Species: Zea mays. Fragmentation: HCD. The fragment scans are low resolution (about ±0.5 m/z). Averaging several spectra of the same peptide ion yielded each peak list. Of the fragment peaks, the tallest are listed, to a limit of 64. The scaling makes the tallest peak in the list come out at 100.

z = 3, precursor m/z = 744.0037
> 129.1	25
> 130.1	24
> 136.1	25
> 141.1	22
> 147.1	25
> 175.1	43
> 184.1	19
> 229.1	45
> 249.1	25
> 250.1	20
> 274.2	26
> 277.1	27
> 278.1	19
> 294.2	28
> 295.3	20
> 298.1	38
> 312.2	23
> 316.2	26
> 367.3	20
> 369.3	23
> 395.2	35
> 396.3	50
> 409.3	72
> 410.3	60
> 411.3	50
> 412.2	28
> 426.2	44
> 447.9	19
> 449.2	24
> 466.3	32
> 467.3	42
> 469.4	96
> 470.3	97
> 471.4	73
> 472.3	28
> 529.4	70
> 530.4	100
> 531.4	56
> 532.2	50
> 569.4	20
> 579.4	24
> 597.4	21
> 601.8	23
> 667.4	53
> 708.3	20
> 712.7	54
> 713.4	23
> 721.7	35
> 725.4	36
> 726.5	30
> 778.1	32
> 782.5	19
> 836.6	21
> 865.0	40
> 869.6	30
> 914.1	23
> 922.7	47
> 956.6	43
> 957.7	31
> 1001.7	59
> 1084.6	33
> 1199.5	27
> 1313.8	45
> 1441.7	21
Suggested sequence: DLSADSSIQNDQSSDQLNHR (confident)
Modifications: none
Molecular formula: C87H140N30O39
Monoisotopic mass: 2228.9894 Da
Cleavages seen: 14 of 19
Order not shown by the fragments: D1-L2, Q9-N10, S14-D15, Q16-L17
Explained peaks:
* 1001.7 = y18^2
* 667.4 = y5
* 922.7 = y16^2
* 229.1 = b2
* 426.2 = y3
* 175.1 = y1
* 956.6 = y8
* 865.0 = y15^2
* 298.1 = b3-H2O
* 721.7 = y12^2
* 1084.6 = y9
* 778.1 = y13^2
* 957.7 = y8 M+1
* 869.6 = y7
* 294.2 = y2-H2O
* 1199.5 = y10
* 316.2 = b3
* 312.2 = y2
* 369.3 = b4-H2O
* 1441.7 = y12
* 782.5 = y6 or b15^2